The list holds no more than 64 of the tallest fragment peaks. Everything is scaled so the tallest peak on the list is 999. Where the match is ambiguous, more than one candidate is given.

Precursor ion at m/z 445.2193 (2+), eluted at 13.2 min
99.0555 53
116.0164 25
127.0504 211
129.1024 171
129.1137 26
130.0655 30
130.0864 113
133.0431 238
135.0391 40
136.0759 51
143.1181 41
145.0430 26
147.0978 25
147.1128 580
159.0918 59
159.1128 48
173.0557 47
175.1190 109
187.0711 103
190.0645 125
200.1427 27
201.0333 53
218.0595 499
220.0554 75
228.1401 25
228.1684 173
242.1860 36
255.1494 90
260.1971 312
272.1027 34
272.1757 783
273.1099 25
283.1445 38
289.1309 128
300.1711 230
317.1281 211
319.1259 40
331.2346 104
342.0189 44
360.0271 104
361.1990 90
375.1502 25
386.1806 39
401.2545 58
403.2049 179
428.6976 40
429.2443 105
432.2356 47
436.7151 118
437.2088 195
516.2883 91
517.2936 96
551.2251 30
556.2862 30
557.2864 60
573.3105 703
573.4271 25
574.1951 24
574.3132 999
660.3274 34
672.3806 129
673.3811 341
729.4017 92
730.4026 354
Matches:
1) C(cam)GVGINNR, 99%
Mods: carbamidomethylation on C1
Elemental formula: C34H60N14O12S
Calculated mass: 888.4236 Da
Error: +0.5 ppm
Intensity explained: 29%
Bond coverage: 6 of 7
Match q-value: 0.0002
Protein: Polymeric immunoglobulin receptor (PIGR, A0A9L0T780)
Residues: 210-217
Observed mass: 888.424 Da
Assigned peaks:
- imm. R, 129.1137
- a1, 133.0431
- y1, 175.1190
- a2, 190.0645
- b2, 218.0595
- a3, 289.1309
- b3, 317.1281
- y3-NH3, 386.1806
- y3, 403.2049
- y4, 516.2883
- y5-NH3, 556.2862
- y5, 573.3105
- y6, 672.3806
- y7, 729.4017

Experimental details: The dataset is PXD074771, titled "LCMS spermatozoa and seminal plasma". The sample was taken from Equus caballus. Conditions of this sample: material: seminal plasma. Proteins were cut into peptides with trypsin. Note that the data were acquired on Q Exactive HF with HCD fragmentation.